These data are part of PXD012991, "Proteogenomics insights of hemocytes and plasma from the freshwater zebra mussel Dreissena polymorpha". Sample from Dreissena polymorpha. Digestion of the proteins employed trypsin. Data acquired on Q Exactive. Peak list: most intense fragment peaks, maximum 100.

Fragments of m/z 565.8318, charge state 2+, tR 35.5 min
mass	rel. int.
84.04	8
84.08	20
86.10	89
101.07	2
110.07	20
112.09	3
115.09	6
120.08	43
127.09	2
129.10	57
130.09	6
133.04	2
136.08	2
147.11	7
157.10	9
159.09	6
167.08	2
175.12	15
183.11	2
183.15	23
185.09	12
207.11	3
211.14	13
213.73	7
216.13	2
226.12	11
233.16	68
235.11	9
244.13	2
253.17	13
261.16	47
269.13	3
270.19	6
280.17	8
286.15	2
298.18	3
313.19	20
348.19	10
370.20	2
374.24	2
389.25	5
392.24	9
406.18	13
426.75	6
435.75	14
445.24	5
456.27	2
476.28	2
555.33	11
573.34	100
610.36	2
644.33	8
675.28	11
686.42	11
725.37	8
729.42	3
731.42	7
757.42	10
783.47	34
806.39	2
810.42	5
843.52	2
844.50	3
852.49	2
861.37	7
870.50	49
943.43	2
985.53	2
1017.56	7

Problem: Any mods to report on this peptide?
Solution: No, nothing to report.

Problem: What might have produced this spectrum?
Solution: IFSPLPSKGGK [near certain]

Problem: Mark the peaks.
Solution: y6 = 573.34; imm L/I = 86.10; a2 = 233.16; y1-H2O = 129.10; b8 = 870.50; b2 = 261.16; imm F = 120.08; y8 = 783.47; internal PL-CO = 183.15; imm K-NH3 = 84.08; internal PSK = 313.19; b8 2+ = 435.75; internal PL = 211.14; internal SP = 185.09; y6-H2O = 555.33; y7 = 686.42; b3 = 348.19; internal FS = 235.11; internal SP-CO = 157.10; y8 2+ = 392.24; internal SPL-H2O = 280.17; y1 = 147.11; y10 = 1017.56; b8-H2O 2+ = 426.75; y1-NH3 = 130.09; y4 = 389.25; internal SPL = 298.18; internal FS-CO = 207.11; internal SK = 216.13; b8-H2O = 852.49; y3-NH3 = 244.13; y5 = 476.28; internal SP-H2O = 167.08

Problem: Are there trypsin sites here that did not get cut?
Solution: 1, on the C-terminal side of K8.

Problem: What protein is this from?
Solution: Cystatin domain-containing protein (DPMN_051146, A0A9D4CI23), residues 74 to 84.

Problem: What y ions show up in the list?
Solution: y1, y4, y5, y6, y7, y8 and y10.

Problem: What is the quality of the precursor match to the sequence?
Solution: Expected m/z 565.8320; deviation -0.4 ppm.